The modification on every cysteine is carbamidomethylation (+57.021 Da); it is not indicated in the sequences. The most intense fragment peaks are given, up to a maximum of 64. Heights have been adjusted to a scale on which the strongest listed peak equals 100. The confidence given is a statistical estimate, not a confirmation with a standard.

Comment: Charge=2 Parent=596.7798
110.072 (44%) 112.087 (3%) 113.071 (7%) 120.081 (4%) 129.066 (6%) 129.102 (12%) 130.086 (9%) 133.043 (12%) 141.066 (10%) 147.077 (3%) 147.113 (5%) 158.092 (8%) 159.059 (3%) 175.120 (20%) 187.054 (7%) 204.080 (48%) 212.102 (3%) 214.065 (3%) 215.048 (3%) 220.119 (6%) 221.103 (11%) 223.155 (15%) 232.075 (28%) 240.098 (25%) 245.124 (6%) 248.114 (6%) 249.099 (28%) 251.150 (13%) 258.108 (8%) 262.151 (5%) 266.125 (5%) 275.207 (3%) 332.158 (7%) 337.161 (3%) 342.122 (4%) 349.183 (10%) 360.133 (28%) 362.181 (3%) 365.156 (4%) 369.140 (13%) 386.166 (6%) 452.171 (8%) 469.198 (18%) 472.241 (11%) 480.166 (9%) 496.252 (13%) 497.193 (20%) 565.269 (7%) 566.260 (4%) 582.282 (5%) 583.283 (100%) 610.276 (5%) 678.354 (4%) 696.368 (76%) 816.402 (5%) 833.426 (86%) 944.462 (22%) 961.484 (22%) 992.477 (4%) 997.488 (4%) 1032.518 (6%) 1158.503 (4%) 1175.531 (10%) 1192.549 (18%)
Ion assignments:
- 175.120: y1 +R
- 262.151: y2 +S
- 349.183: y3 +S
- 496.252: y4 +F
- 583.283: y5 +S
- 696.368: y6 +I
- 833.426: y7 +H
- 961.484: y8 +Q
- 1032.518: y9 +A
- 232.075: b2 +CA
- 360.133: b3 +Q
- 497.193: b4 +H
- 610.276: b5 +I
- 158.092: y1-NH3
- 245.124: y2-NH3
- 332.158: y3-NH3
- 565.269: y5-H2O
- 566.260: y5-NH3
- 678.354: y6-H2O
- 816.402: y7-NH3
- 944.462: y8-NH3
- 472.241: y8-H2O²⁺
- 214.065: b2-H2O
- 342.122: b3-H2O
- 480.166: b4-NH3
- 133.043: a1
- 204.080: a2
- 469.198: a4
- 582.282: a5
- 1192.549: precursor
- 223.155: int HI-CO
- 251.150: int HI
- 266.125: int QH
- 337.161: int AQH
- 110.072: Imm-H
- 112.087: Imm-R-NH3
- 120.081: Imm-F
Top candidate: CAQHISFSSR [99%]
PTMs: only the fixed ones
Theoretical neutral mass: 1191.5455 Da
Precursor mass error: -0.4 ppm
Matched intensity: 77%
Bonds covered: 9 of 9
Measured neutral mass: 1191.545 Da

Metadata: Organisms in this study: Spodoptera frugiperda and Trichoplusia ni. The sample: strain: Sf21; material: cells; extract: tryptic peptides, high pH reversed-phase prefractionated; method: MaxQuant Andromeda peak list, HCD FTMS. Cleavage enzyme: trypsin. The software merged each recognised isotope cluster into one peak at charge 1.